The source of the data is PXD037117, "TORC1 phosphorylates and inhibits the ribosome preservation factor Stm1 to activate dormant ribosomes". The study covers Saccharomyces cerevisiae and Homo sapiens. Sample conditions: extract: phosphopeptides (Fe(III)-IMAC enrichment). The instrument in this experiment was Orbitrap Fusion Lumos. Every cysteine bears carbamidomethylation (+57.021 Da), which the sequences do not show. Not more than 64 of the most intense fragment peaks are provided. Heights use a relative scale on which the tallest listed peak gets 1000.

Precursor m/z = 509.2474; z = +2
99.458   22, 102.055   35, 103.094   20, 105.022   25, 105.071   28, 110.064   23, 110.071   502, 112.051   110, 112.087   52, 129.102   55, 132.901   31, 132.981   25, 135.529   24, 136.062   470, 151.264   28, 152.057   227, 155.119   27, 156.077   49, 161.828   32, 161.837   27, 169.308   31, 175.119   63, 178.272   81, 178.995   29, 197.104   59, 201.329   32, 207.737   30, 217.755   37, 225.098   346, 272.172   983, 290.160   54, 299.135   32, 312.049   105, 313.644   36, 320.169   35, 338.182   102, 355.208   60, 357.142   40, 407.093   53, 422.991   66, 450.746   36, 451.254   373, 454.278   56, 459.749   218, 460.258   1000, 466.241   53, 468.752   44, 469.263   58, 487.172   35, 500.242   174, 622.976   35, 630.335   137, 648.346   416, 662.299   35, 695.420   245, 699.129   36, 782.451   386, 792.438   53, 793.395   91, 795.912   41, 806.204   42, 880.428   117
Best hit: HSIQVT[Phospho]PR
Conf.: very high
Mods: phosphorylation on T6
Molecular formula: C40H69N14O15P
Precursor mass error: -0.2 ppm
Intensity explained: 61%
Residues whose order the peaks leave open: V5-T6
Peak labels: 175.119 [y1+ +R] | 272.172 [y2+ +P] | 793.395 [y6+] | 880.428 [y7+ +S] | 225.098 [b2+ +HS] | 338.182 [b3+ +I] | 466.241 [b4+ +Q] | 355.208 [y3-H3PO4+] | 454.278 [y4-H3PO4+] | 662.299 [y5-H2O+] | 695.420 [y6-H3PO4+] | 782.451 [y7-H3PO4+] | 320.169 [b3-H2O+] | 648.346 [b6-H3PO4+] | 197.104 [a2+] | 460.258 [precursor-H3PO4++] | 500.242 [precursor-H2O++] | 110.071 [H immonium] | 112.087 [R-NH3 immonium]